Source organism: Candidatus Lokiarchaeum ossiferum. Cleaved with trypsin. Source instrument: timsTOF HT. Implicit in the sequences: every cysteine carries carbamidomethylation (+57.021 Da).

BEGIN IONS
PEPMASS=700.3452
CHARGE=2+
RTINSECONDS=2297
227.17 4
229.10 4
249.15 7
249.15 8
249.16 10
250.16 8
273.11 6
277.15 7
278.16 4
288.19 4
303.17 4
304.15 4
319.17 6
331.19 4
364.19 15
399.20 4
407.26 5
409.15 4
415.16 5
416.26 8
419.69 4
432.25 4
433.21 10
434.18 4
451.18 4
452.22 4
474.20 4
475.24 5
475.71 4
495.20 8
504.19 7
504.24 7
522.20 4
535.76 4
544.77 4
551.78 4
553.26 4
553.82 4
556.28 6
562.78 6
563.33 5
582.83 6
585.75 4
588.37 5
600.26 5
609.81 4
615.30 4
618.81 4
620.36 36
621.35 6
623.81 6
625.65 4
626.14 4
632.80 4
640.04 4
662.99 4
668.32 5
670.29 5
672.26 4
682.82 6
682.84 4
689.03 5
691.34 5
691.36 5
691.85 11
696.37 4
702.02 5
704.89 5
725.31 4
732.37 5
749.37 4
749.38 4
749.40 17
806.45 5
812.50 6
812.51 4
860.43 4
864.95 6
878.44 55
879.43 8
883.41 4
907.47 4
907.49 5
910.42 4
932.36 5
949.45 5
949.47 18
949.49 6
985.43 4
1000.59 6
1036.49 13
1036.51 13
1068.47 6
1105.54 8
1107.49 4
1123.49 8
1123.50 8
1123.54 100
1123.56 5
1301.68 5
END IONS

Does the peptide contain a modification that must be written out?
No modifications to list.

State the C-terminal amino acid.
Arginine (R).

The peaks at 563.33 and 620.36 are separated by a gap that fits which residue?
With a residue mass of 57.02, glycine (G) matches the gap of 57.03.

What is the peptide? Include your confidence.
1. YISSAEEGFQIR | very high, 99%

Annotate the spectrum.
1123.54: y10, 878.44: y7, 620.36: y5, 949.47: y8, 749.40: y6, 364.19: b3, 1036.51: y9, 691.85: precursor-NH3 2+, 249.16: a2, 433.21: b4-H2O, 416.26: y3, 1105.54: y10-H2O, 504.24: b5-H2O, 277.15: b2, 563.33: y4, 691.34: precursor-H2O 2+, 475.24: y8 2+, 732.37: y6-NH3, 553.26: y10-H2O 2+, 609.81: y11-H2O 2+, 618.81: y11 2+, 860.43: y7-H2O

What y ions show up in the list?
y3, y4, y5, y6, y7, y8, y9, y10 and y11.

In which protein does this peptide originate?
PhzF family phenazine biosynthesis protein (NEF87_003859, A0ABY6HVN8), residues 233 to 244.

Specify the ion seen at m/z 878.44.
It is y7 at m/z 878.44: the last 7 residues (EEGFQIR), charge 1+.